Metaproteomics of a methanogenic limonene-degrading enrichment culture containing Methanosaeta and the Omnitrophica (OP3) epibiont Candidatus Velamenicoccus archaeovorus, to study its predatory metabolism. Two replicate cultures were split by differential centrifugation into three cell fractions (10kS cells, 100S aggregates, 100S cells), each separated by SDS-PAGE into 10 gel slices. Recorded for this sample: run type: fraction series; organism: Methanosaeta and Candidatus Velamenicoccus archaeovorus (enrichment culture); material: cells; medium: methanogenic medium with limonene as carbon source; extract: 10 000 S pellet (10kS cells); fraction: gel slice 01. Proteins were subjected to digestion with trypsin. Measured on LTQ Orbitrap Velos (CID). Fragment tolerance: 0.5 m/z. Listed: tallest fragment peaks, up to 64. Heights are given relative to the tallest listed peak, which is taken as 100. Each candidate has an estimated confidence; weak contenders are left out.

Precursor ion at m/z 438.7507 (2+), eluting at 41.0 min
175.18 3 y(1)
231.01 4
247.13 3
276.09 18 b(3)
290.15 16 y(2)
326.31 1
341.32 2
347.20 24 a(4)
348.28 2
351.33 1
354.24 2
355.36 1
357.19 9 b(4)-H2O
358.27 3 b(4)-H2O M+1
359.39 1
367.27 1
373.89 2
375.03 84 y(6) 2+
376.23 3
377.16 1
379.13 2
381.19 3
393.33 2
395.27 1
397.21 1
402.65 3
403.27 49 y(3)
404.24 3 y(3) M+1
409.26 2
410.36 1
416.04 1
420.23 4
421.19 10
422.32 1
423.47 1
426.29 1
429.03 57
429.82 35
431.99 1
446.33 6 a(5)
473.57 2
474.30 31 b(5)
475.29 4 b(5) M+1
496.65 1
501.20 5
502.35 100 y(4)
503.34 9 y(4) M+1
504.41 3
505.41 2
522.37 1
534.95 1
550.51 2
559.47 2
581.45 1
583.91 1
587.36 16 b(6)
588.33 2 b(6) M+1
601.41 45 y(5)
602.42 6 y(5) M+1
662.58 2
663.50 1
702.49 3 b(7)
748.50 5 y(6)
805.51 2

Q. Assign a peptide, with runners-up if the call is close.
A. AGFVVLDR (confident, 99%)

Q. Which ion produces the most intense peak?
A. m/z: 502.35 | Ion: y(4) | Description: the last 4 residues (VLDR), charge 1+